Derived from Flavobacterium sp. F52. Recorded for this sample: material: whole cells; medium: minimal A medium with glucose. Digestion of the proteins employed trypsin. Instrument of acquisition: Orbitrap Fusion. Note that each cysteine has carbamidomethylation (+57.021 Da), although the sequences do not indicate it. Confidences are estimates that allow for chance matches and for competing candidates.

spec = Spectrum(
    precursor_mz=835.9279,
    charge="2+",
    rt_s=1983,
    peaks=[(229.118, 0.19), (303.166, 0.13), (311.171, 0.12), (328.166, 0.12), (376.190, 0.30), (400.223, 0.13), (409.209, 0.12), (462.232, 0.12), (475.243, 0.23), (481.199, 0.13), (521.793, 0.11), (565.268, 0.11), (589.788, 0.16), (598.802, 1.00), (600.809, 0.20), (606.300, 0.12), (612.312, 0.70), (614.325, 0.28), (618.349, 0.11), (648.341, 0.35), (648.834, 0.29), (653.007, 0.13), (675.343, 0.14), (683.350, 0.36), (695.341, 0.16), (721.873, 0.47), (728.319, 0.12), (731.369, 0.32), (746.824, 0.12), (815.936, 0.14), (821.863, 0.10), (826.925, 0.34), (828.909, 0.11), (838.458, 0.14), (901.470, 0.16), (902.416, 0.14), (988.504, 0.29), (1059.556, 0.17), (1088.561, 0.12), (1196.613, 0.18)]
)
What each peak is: 731.37 = y6, 901.47 = y8 +GI, 988.50 = y9 +S, 1059.56 = y10 +A, 1196.61 = y11 +H, 598.80 = y11++, 648.34 = y12++ +V, 721.87 = y13++ +F, 229.12 = b2 +DI, 376.19 = b3 +F, 612.31 = b5 +VH, 683.35 = b6 +A, 400.22 = y3-NH3, 589.79 = y11-H2O++, 826.93 = p-H2O++
Sequence: DIFVHASGINAEELR
ID confidence: 99%
Monoisotopic mass: 1669.8424 Da
Precursor error: -0.7 ppm
Intensity explained: 59%
Backbone bonds with an ion: 7 of 14
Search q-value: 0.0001
Protein match: Cold shock protein CspA (cspV, A0A1G5BH31)
Position in protein: 26-40